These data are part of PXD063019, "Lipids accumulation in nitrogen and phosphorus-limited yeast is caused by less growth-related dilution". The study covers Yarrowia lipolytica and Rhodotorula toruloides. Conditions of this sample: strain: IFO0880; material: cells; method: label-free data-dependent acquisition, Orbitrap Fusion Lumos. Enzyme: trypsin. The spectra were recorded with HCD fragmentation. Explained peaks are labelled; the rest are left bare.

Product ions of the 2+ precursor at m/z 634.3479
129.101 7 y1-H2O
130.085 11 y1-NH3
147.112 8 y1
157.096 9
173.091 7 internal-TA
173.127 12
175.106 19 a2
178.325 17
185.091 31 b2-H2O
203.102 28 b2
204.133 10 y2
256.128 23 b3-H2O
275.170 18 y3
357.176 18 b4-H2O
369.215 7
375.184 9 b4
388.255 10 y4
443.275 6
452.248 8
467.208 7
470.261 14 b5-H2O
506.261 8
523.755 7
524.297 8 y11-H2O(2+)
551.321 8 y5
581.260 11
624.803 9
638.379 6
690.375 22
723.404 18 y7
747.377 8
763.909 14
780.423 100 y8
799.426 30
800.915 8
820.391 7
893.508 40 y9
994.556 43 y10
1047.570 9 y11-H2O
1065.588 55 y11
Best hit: TTATLGTAYIAGK (prob. 0.99)
PTMs: none | Elemental formula: C56H94N14O19 | Error: -0.6 ppm | Explained intensity: 71% | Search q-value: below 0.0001 | Protein match: Microbody peroxisome biogenesis protein peroxin 3 (FGENESH: predicted gene_17.16, A0A0K3CRI0) | Observed mass: 1266.681 Da | Termini: one end was not made by the enzyme | Order taken from the database: T7-A8